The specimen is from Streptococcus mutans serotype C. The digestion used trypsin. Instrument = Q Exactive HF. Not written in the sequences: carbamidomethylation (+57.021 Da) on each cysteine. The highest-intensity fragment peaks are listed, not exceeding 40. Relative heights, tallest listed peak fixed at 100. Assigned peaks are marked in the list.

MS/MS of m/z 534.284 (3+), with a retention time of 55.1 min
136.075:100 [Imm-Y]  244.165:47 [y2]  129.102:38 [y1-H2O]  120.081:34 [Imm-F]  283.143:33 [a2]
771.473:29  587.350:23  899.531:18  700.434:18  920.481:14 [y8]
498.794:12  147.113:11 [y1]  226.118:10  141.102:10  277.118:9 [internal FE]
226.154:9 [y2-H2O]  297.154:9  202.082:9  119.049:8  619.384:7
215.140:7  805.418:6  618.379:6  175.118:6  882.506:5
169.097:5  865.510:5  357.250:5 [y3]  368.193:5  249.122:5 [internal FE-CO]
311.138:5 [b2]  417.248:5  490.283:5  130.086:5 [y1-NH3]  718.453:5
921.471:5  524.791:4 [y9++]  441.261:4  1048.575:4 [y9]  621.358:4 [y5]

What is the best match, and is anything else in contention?
YFELKGNQTYLPK (99%)
Likely also present: APQALGILER (2+), giving b2 (169.097); y1 (175.118); b3 (297.154); b4 (368.193); y3 (417.248); y5 (587.350); y6 (700.434); y7 (771.473); y8 (899.531)